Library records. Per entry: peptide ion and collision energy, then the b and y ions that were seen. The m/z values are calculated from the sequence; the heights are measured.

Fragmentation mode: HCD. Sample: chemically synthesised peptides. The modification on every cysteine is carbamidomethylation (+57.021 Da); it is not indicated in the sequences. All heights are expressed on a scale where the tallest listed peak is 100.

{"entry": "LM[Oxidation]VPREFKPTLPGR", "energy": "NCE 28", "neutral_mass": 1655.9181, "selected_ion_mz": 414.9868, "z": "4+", "mz_values": [165.100, 175.119, 232.140, 261.127, 320.692, 329.193, 360.195, 433.251, 442.277, 458.274, 466.273, 509.281, 515.285, 522.795, 543.325, 640.378, 649.372], "intensity_values": [21, 15, 7, 14, 42, 100, 3, 17, 16, 4, 32, 19, 46, 4, 20, 40, 20], "ann": ["y3++", "y1", "y2", "b2", "y6++", "y3", "b3", "y11+++", "y4", "y8++", "y12+++", "b8++", "y13+++", "y9++", "y5", "y6", "y11++"]}

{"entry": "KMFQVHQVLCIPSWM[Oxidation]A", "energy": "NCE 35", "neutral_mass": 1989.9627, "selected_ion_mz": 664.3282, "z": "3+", "mz_values": [237.090, 260.143, 386.202, 423.170, 450.231, 499.766, 535.270, 556.308, 607.254, 634.338, 636.323, 692.865, 720.339, 741.391, 771.397, 784.907, 899.456, 998.524, 1111.608, 1271.639, 1384.723], "intensity_values": [100, 5, 8, 16, 56, 44, 3, 45, 21, 11, 99, 51, 2, 7, 23, 10, 9, 10, 11, 7, 7], "ann": ["y2", "b2", "b6++", "y3", "b7++", "b8++", "b4", "b9++", "y5", "b5", "b10++", "b11++", "y6", "b12++", "b6", "b13++", "b7", "b8", "b9", "b10", "b11"]}

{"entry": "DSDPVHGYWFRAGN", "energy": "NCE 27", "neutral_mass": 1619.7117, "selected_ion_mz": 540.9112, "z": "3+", "mz_values": [133.061, 203.066, 261.119, 282.648, 318.093, 375.688, 417.220, 436.183, 529.222, 554.260, 564.289, 603.794, 652.320, 680.807, 708.295, 709.834, 744.836, 750.368, 753.350, 871.358, 913.432, 970.453, 1057.437, 1107.512], "intensity_values": [6, 22, 1, 1, 5, 3, 4, 1, 3, 37, 19, 6, 100, 1, 1, 69, 5, 11, 11, 3, 3, 14, 1, 5], "ann": ["y1", "b2", "y3", "y5++", "b3", "y6++", "y4", "b8++", "b9++", "y9++", "y5", "y10++", "y11++", "b11++", "b7", "y12++", "b13++", "y6", "y13++", "b8", "y7", "y8", "b9", "y9"]}

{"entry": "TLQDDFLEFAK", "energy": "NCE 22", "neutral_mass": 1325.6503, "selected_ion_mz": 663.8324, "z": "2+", "mz_values": [147.113, 215.139, 218.150, 343.198, 365.218, 377.710, 435.224, 458.225, 494.261, 556.767, 573.251, 607.345, 613.309, 720.320, 754.413, 833.404, 869.440, 962.447, 984.467, 1109.515, 1112.526, 1180.552, 1225.610], "intensity_values": [6, 75, 9, 16, 16, 1, 1, 5, 16, 100, 4, 12, 14, 2, 7, 2, 10, 2, 39, 1, 72, 1, 1], "ann": ["y1", "b2", "y2", "b3", "y3", "y6++", "y7++", "b4", "y4", "y9++", "b5", "y5", "y10++", "b6", "y6", "b7", "y7", "b8", "y8", "b9", "y9", "b10", "y10"]}

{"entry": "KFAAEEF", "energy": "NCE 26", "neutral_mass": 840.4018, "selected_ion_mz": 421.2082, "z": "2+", "mz_values": [166.086, 274.147, 276.171, 295.129, 338.669, 347.208, 418.245, 424.171, 495.209, 547.287, 566.246, 676.330], "intensity_values": [100, 1, 3, 5, 1, 8, 14, 1, 1, 34, 1, 65], "ann": ["y1", "b5++", "b2", "y2", "b6++", "b3", "b4", "y3", "y4", "b5", "y5", "b6"]}

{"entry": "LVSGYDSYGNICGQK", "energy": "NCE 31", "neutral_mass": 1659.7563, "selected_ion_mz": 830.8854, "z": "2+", "mz_values": [147.113, 213.160, 275.171, 300.192, 332.193, 357.213, 470.221, 492.223, 520.277, 605.308, 635.304, 652.782, 719.350, 722.336, 724.809, 774.343, 776.372, 939.435, 1026.467, 1141.494, 1304.558, 1361.579, 1448.611, 1547.679], "intensity_values": [11, 69, 4, 15, 32, 7, 1, 83, 3, 25, 3, 2, 19, 1, 2, 1, 100, 49, 72, 74, 19, 26, 80, 3], "ann": ["y1", "b2", "y2", "b3", "y3", "b4", "y8++", "y4", "b5", "y5", "b6", "y11++", "y6", "b7", "y13++", "y14++", "y7", "y8", "y9", "y10", "y11", "y12", "y13", "y14"]}

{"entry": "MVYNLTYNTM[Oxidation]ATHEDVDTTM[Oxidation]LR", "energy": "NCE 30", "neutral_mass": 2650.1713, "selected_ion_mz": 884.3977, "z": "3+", "mz_values": [175.119, 231.116, 288.203, 394.180, 435.238, 508.222, 536.286, 616.782, 621.307, 637.334, 667.306, 702.825, 722.354, 752.361, 776.343, 826.866, 843.369, 851.429, 883.888, 965.419, 1007.930, 1015.943, 1072.485, 1095.499, 1129.507, 1232.558, 1333.605, 1404.642], "intensity_values": [22, 100, 5, 23, 3, 19, 7, 10, 17, 35, 5, 5, 7, 18, 6, 11, 7, 13, 20, 34, 11, 31, 18, 18, 11, 18, 13, 9], "ann": ["y1", "b2", "y2", "b3", "y3", "b4", "y4", "y10++", "b5", "y5", "y11++", "y12++", "b6", "y6", "y13++", "y14++", "b14++", "y7", "y15++", "y16++", "b17++", "y17++", "y18++", "y9", "y19++", "y10", "y11", "y12"]}

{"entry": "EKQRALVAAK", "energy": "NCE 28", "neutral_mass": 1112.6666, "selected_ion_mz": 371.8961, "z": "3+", "mz_values": [147.113, 218.150, 289.187, 364.742, 388.255, 428.772, 492.819, 501.340, 572.377], "intensity_values": [89, 39, 52, 30, 64, 100, 23, 17, 12], "ann": ["y1", "y2", "y3", "y7++", "y4", "y8++", "y9++", "y5", "y6"]}

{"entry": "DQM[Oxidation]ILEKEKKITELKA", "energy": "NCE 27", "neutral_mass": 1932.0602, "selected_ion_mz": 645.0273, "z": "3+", "mz_values": [218.150, 244.093, 331.234, 391.128, 401.755, 465.803, 504.212, 561.324, 594.372, 630.337, 658.893, 674.408, 686.879, 715.435, 737.403, 746.339, 771.977, 801.924, 845.495, 858.466, 1003.477], "intensity_values": [45, 54, 48, 37, 9, 18, 12, 20, 23, 22, 13, 20, 15, 40, 11, 19, 37, 67, 97, 100, 15], "ann": ["y2", "b2", "y3", "b3", "y7++", "y8++", "b4", "y5", "y10++", "b10++", "y11++", "y6", "b11++", "y12++", "b12++", "b6", "y13++", "b13++", "y14++", "b14++", "b8"]}